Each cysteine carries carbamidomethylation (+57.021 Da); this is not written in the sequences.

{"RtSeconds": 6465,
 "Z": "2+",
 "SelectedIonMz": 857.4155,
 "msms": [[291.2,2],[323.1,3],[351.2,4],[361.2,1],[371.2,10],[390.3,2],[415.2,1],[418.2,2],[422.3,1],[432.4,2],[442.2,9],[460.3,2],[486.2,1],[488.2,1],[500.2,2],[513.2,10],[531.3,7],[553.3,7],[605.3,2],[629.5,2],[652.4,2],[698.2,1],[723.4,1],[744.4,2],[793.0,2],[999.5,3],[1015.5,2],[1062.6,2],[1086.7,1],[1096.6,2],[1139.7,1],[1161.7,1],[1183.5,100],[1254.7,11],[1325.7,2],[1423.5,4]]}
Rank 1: EVCAAPAYEAVYVSGK (99%)
Calculated mass: 1712.8080 Da
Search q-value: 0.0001
Precursor neutral mass: 1712.816 Da
Fragment assignments: y11 (1183.5); y12 (1254.7); b3-H2O (371.2); b5-H2O (513.2); b4-H2O (442.2); b5 (531.3); y5 (553.3); y13 (1325.7); y6 (652.4); y3 (291.2); y4 (390.3); b4 (460.3); y7 (723.4); a3 (361.2)

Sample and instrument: Origin (species): Leishmania donovani. The sample: strain: HU3; material: promastigote cells; time: mid-logarithmic growth phase; medium: RPMI with 10% fetal bovine serum and hemin. Digestion protease: trypsin. What were the spectra measured on? LTQ Orbitrap Velos. MS2 resolution: low (0.5 m/z tolerance).